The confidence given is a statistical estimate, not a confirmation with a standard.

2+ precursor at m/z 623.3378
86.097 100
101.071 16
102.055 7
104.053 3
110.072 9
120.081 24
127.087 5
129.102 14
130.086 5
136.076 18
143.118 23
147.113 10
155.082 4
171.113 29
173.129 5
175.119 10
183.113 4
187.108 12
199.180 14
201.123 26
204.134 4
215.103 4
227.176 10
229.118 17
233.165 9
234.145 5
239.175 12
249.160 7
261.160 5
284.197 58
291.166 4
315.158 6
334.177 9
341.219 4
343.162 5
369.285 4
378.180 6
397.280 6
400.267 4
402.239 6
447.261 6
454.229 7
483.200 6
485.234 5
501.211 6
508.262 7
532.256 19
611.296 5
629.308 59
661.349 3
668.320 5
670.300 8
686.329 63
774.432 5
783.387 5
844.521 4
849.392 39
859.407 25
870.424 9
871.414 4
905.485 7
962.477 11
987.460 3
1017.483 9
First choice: GILLYGPPGC[+71.0371]GK
Estimated probability: 99%
Modified residues: propionamide on C10
Molecular formula: C57H92N14O15S
Monoisotopic mass: 1244.6587 Da
Backbone bonds with an ion: 9 of 11
Organism: Homo sapiens
Precursor neutral mass: 1244.661 Da
Peak annotations: y1 = 147.113 | y2 = 204.134 | y3 = 378.180 | y5 = 532.256 | y6 = 629.308 | y6 2+ = 315.158 | y7 = 686.329 | y8 = 849.392 | y9 = 962.477 | b2 = 171.113 | b3 = 284.197 | b4 = 397.280 | y1-H2O = 129.102 | y1-NH3 = 130.086 | y2-NH3 = 187.108 | a2 = 143.118 | a4 = 369.285 | int. GP-CO = 127.087 | int. GP = 155.082 | int. IL-CO = 199.180 | int. IL = 227.176 | int. LYG = 334.177 | int. LLYG = 447.261 | int. PPGC[+71.0371]G = 483.200 | imm(L/I) = 86.097 | imm(Y) = 136.076
Further peaks fit a co-eluting peptide: VEFSLTDYGSK/2 at m/z 623.30, with b2 = 229.118 | y2 = 234.145 | y3 = 291.166 | y4 = 454.229 | y6 = 670.300 | y7 = 783.387 | y8 = 870.424 | y9 = 1017.483

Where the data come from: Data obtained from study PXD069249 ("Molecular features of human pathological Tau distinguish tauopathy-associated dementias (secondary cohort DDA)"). Taxon: Homo sapiens. The sample: material: brain tissue, Brodmann area 39; extract: sarkosyl-insoluble fraction; clinical group: progressive supranuclear palsy. Peptides were produced with trypsin as the protease. Data were collected with HCD fragmentation on Q Exactive HF.